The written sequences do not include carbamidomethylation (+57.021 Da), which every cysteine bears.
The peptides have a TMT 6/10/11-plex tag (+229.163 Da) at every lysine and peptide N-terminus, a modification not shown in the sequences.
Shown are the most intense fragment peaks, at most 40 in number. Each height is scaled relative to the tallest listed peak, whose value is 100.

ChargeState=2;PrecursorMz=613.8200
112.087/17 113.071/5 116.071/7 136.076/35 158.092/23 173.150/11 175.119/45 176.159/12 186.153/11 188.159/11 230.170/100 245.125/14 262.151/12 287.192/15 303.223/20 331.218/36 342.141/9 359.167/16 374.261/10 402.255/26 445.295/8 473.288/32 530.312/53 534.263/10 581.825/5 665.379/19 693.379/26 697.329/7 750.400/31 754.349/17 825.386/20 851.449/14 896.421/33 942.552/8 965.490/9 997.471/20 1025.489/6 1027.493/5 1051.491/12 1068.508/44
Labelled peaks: y1 175.12; y2 262.15; y5 534.26; y6 697.33; y7 754.35; y8 825.39; y9 896.42; b1 331.22; b2 402.26; b3 473.29; b4 530.31; b5 693.38; b6 750.40; b7 851.45; b8 965.49; y1-17 158.09; y2-17 245.13; y3-17 359.17; a1 303.22; a2 374.26; a3 445.30; a5 665.38; imm(R-17) 112.09; imm(Y) 136.08; tag ion 230.17
Assignment: TAAGYGTNSR
Estimated probability: 0.99
Runners-up: none found
Mods: only the fixed ones
Chemical formula: C48[13C]4H84N15[15N]O18
Calculated monoisotopic mass: 1225.6254 Da
Precursor error: +0.0 ppm
Backbone bonds with an ion: 9 of 9

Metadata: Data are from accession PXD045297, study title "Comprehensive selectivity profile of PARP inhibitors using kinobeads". The sample under study is from Homo sapiens. Sample details: material: lysate mix of HEK293, K-562, HepG2 cells and placenta; method: kinobeads pull-down, TMT labelled. The sample was digested using trypsin.